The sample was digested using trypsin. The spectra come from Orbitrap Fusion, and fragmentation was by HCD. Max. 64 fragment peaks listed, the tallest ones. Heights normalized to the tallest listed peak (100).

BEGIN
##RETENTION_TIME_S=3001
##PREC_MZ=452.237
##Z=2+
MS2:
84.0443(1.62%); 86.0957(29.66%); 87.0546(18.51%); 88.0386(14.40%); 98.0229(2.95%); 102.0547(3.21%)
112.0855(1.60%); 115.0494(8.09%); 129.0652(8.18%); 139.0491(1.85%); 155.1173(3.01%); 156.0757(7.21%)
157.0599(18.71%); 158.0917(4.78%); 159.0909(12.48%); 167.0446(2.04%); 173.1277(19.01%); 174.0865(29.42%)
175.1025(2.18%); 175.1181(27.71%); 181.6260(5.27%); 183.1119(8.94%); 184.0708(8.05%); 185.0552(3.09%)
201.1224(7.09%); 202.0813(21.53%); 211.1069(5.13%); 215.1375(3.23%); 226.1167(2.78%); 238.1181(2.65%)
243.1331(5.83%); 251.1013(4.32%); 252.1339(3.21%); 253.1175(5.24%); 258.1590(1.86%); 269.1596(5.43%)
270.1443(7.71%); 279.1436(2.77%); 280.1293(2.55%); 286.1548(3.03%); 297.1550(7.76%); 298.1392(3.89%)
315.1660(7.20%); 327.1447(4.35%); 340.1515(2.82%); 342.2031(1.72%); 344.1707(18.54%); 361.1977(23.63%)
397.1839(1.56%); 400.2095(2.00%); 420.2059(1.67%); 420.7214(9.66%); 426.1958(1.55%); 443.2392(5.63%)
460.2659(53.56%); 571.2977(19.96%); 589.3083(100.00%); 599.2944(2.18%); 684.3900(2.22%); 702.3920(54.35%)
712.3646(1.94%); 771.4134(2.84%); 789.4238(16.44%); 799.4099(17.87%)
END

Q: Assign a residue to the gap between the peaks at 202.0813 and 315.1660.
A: It works out to 113.0847, which fits leucine or isoleucine (L/I) (residue mass 113.0841).

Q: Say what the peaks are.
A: 84.04 -> Imm-E-H2O, 86.10 -> Imm-L/I, 87.05 -> a1, 102.05 -> Imm-E, 112.09 -> Imm-R-NH3, 158.09 -> y1-NH3, 159.09 -> Imm-W, 173.13 -> int SL-CO, 174.09 -> a2, 175.12 -> y1, 183.11 -> int SL-H2O, 184.07 -> b2-H2O, 185.06 -> b2-NH3, 201.12 -> int SL, 202.08 -> b2, 215.14 -> int LE-CO, 243.13 -> int LE, 286.15 -> y4-H2O^2, 297.16 -> b3-H2O, 298.14 -> b3-NH3, 315.17 -> b3, 342.20 -> int LEV, 344.17 -> y2-NH3, 361.20 -> y2, 426.20 -> b4-H2O, 460.27 -> y3, 571.30 -> y4-H2O, 589.31 -> y4, 702.39 -> y5, 771.41 -> y6-H2O, 789.42 -> y6

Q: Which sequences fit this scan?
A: NSLEVWR
Conf.: 99%

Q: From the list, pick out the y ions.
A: y1, y2, y3, y4, y5 and y6.

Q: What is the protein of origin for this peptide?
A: Eukaryotic translation initiation factor 3 subunit C (TIF3C1, O49160), residues 688 to 694 (shared; other genes: 3).

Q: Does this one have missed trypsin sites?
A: No, none.